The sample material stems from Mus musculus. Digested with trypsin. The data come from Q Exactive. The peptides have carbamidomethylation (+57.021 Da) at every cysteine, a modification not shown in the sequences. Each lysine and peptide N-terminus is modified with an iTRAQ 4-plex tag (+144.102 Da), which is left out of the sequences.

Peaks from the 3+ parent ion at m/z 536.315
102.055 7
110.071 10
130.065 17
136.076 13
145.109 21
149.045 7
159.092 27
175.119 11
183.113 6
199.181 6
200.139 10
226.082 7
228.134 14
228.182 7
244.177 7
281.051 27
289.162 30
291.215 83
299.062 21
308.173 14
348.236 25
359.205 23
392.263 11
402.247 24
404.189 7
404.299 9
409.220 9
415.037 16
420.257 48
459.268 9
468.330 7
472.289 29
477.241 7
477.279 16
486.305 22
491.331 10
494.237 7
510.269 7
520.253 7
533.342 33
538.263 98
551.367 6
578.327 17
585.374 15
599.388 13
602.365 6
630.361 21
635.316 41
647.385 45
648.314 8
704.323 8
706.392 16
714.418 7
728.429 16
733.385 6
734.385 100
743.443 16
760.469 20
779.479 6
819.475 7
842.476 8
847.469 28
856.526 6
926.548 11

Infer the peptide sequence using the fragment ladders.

Neutral precursor mass: 1605.923 Da, from m/z 536.315 at charge 3+.

y series from the C-terminal end, starting value H2O + H+ (19.018):
y1 291.215: +272.197 = K(+144.10)
y2 420.257: +129.042 = E
y3 533.342: +113.085 = L/I
y4 647.385: +114.043 = N
y5 760.469: +113.084 = L/I
Step from the final y ion to the whole peptide (MH+): 846.46 = residues left unassigned

With a proton (1.007) as the starting point, the b ladder from the N-terminus reads:
b1 308.173: +307.166 = Y with the terminal +144.10
b2 409.220: +101.047 = T
b3 538.263: +129.043 = E
b4 635.316: +97.053 = P
b5 734.385: +99.069 = V
b6 847.469: +113.084 = L/I

Matched to YTEPVILNLEK, 1605.922 Da calc. The steps do not tell L from I, so the letters chosen there are not shown by the ladders.

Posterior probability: 99%
Marked peaks: [(291.22, "y1"), (420.26, "y2"), (533.34, "y3"), (647.39, "y4"), (760.47, "y5"), (308.17, "b1"), (409.22, "b2"), (538.26, "b3"), (635.32, "b4"), (734.39, "b5"), (847.47, "b6"), (402.25, "y2-18"), (630.36, "y4-17"), (743.44, "y5-17"), (856.53, "y6-17"), (520.25, "b3-18"), (510.27, "a3"), (706.39, "a5"), (819.48, "a6"), (200.14, "int(LN-28)"), (228.13, "int(LN)"), (102.06, "imm(E)"), (136.08, "imm(Y)"), (145.11, "whole tag")]